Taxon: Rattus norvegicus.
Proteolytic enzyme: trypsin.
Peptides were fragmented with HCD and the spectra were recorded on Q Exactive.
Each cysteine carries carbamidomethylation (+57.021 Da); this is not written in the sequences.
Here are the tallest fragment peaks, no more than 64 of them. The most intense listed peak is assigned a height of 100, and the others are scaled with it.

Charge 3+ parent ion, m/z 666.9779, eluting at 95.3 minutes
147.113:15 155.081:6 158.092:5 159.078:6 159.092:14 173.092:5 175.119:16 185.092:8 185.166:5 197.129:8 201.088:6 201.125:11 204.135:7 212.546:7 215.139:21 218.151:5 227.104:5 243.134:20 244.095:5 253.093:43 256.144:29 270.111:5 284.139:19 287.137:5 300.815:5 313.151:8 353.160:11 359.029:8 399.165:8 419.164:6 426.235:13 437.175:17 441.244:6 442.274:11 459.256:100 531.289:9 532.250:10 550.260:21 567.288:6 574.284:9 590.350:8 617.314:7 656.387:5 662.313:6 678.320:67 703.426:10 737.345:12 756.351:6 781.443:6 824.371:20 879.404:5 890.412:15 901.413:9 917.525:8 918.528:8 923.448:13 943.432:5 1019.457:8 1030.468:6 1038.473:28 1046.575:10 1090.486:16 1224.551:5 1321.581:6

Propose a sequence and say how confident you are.
HDPSLQPWS(+27.99)VSYDPGSAK
Assignment confidence: good, 90%
Competing matches: none

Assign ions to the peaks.
147.113 [y1] | 218.151 [y2] | 459.256 [y5] | 574.284 [y6] | 737.345 [y7] | 824.371 [y8] | 923.448 [y9] | 1038.473 [y10] | 1224.551 [y11] | 253.093 [b2] | 437.175 [b4] | 550.260 [b5] | 678.320 [b6] | 201.125 [y2-NH3] | 173.092 [y4-NH3²⁺] | 441.244 [y5-H2O] | 419.164 [b4-H2O] | 532.250 [b5-H2O] | 943.432 [b8-H2O] | 155.081 [PG internal] | 159.078 [SA internal] | 185.092 [PS internal] | 256.144 [PW-CO internal] | 284.139 [PW internal] | 313.151 [PGSA internal] | 399.165 [PWS(+27.99) internal] | 426.235 [PSLQ internal] | 159.092 [Imm-W]